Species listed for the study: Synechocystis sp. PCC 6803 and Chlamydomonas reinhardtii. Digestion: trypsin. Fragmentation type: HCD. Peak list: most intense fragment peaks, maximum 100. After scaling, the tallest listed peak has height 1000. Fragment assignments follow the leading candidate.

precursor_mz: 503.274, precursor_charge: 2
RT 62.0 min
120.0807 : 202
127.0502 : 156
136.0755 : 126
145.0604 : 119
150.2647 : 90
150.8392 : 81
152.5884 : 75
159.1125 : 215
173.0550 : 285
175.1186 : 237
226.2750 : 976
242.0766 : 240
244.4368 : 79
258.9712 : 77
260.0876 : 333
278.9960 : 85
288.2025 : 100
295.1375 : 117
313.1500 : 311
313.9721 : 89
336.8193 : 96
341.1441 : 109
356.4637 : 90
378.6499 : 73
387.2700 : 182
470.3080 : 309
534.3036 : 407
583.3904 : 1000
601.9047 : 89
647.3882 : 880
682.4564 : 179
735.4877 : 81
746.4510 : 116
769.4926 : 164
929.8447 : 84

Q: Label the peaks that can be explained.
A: 175.1186 = y1, 288.2025 = y2, 387.2700 = y3, 534.3036 = y4, 647.3882 = y5, 746.4510 = y6, 173.0550 = b2, 260.0876 = b3, 470.3080 = y4-CH4SO, 583.3904 = y5-CH4SO, 682.4564 = y6-CH4SO, 769.4926 = y7-CH4SO, 242.0766 = b3-H2O, 341.1441 = b4-H2O, 145.0604 = a2

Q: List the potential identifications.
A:
1. GDSVIM(ox)VLR 99%